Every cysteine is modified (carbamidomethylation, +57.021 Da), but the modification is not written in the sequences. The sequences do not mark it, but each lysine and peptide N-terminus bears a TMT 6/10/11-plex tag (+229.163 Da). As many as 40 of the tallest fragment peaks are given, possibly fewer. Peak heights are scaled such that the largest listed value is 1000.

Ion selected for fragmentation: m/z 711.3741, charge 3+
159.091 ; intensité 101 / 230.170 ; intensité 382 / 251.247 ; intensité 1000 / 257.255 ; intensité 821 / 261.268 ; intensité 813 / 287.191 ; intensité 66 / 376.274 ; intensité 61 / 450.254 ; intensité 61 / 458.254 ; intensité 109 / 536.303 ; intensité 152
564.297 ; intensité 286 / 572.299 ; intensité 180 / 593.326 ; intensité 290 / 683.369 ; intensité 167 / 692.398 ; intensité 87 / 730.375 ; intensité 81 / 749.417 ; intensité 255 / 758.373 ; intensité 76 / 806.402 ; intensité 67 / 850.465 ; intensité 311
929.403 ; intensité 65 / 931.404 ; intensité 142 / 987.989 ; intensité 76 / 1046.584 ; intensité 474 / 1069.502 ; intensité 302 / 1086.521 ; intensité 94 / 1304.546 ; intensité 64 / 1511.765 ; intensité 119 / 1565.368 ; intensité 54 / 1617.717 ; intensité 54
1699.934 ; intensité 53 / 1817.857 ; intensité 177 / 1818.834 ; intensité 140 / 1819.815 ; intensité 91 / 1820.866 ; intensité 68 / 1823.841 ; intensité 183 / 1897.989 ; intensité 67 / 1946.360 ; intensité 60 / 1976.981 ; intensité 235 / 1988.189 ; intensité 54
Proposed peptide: GGNNWGRDPVTGVGCK
Match confidence: very strong
Elemental formula: C85[13C]8H148N26[15N]2O27S
Monoisotopic mass: 2131.0999 Da
Share of listed intensity explained: 37%
Bonds covered: 11 of 15
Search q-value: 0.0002
Protein: Chitin-binding type-4 domain-containing protein (MGAL_10B079766, A0A8B6HPZ3)
Organism: Mytilus galloprovincialis
Fragment matches:
159.091 ; intensité 101 "Imm-W" / 230.170 ; intensité 382 "whole tag" / 251.247 ; intensité 1000 "unassigned" / 257.255 ; intensité 821 "unassigned" / 261.268 ; intensité 813 "unassigned" / 287.191 ; intensité 66 "b1" / 376.274 ; intensité 61 "y1" / 450.254 ; intensité 61 "unassigned" / 458.254 ; intensité 109 "b3" / 536.303 ; intensité 152 "y2"
564.297 ; intensité 286 "unassigned" / 572.299 ; intensité 180 "b4" / 593.326 ; intensité 290 "y3" / 683.369 ; intensité 167 "unassigned" / 692.398 ; intensité 87 "y4" / 730.375 ; intensité 81 "unassigned" / 749.417 ; intensité 255 "y5" / 758.373 ; intensité 76 "b5" / 806.402 ; intensité 67 "unassigned" / 850.465 ; intensité 311 "y6"
929.403 ; intensité 65 "unassigned" / 931.404 ; intensité 142 "unassigned" / 987.989 ; intensité 76 "unassigned" / 1046.584 ; intensité 474 "y8" / 1069.502 ; intensité 302 "b8-NH3" / 1086.521 ; intensité 94 "b8" / 1304.546 ; intensité 64 "unassigned" / 1511.765 ; intensité 119 "unassigned" / 1565.368 ; intensité 54 "unassigned" / 1617.717 ; intensité 54 "unassigned"
1699.934 ; intensité 53 "unassigned" / 1817.857 ; intensité 177 "unassigned" / 1818.834 ; intensité 140 "unassigned" / 1819.815 ; intensité 91 "unassigned" / 1820.866 ; intensité 68 "unassigned" / 1823.841 ; intensité 183 "unassigned" / 1897.989 ; intensité 67 "unassigned" / 1946.360 ; intensité 60 "unassigned" / 1976.981 ; intensité 235 "unassigned" / 1988.189 ; intensité 54 "unassigned"

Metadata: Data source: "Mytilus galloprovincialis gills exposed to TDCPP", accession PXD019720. Species: Mytilus galloprovincialis. Recorded for this sample: run type: fraction series; material: gills; mixed conditions: control, solvent control (acetone) and TDCPP 10 µg/L at 7 and 28 days; extract: high pH reversed-phase peptide fraction; fraction: fraction 6. Digestion enzyme: trypsin. The instrument in this experiment was LTQ Orbitrap Elite.